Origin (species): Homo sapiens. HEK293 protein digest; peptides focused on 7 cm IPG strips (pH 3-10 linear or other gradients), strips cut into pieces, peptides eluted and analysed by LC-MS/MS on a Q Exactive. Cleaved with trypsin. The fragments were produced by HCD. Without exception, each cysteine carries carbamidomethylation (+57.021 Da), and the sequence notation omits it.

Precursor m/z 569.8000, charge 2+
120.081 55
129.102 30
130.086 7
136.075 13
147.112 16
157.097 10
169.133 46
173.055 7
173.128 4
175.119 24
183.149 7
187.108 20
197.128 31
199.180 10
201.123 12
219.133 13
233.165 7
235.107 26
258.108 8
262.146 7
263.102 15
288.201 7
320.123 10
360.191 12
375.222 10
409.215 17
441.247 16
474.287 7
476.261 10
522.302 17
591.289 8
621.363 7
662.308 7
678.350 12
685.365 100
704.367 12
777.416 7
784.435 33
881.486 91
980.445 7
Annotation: 175.119: y1; 409.215: y3; 522.302: y4; 685.365: y5; 784.435: y6; 881.486: y7; 441.247: y7++; 258.108: b2; 169.133: internal VP-CO; 197.128: internal VP; 235.107: internal FS; 360.191: internal PVY; 120.081: F immonium; 136.075: Y immonium
Best candidate: [+43.0058]-DVPVYLFSR
Certainty: 0.90
Modifications: carbamylation on the N-terminus; Calculated mass: 1137.5819 Da; Precursor error: +3.1 ppm; Explained intensity: 65%; Bonds covered: 6 of 8; Organism: Homo sapiens; Measured neutral mass: 1137.585 Da